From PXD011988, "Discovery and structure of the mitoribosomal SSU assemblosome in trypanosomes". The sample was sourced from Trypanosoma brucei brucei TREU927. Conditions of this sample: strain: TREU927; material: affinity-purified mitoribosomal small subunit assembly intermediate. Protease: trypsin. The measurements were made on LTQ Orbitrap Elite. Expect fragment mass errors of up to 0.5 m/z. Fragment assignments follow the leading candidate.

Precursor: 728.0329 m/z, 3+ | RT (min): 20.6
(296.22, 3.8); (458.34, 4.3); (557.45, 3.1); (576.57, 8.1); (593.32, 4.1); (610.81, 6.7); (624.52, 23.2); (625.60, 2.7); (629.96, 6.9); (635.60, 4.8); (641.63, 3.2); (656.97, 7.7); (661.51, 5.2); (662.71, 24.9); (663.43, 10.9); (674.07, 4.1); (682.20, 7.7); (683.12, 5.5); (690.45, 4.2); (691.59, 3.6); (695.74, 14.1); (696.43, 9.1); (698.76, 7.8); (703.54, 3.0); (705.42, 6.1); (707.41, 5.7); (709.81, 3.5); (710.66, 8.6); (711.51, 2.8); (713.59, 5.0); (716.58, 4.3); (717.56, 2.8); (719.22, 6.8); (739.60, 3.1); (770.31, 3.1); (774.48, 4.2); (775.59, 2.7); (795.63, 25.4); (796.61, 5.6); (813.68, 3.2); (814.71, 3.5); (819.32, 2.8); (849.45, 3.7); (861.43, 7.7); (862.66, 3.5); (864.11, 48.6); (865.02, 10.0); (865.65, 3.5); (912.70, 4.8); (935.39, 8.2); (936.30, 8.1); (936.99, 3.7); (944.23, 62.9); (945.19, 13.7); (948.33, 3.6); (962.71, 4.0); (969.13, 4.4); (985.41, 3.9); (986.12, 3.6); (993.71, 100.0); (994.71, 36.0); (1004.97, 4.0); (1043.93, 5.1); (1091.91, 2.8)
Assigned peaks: 296.22 b3, 458.34 y4, 557.45 y5, 576.57 y15+++, 593.32 b5, 610.81 b10++, 624.52 y11++, 662.71 y17+++, 695.74 y18+++ or b12-H2O++, 707.41 b6, 774.48 y7, 775.59 y7 M+1, 795.63 y14++, 861.43 y8, 864.11 y15++, 935.39 b8, 944.23 y16++, 969.13 b17++, 993.71 y17++
Rank 1: PVVC(cam)HNLDRETSGC(cam)VVLAR (firm)
Chemical formula: C90H152N30O29S2 | Intensity explained: 58% | Bond coverage: 12 of 18 | Protein's organism: Trypanosoma brucei | Neutral mass: 2181.077 Da | Stretches of unproven order: P1-V2, L7-D8, R9-E10, G13-C14, V16-L17, A18-R19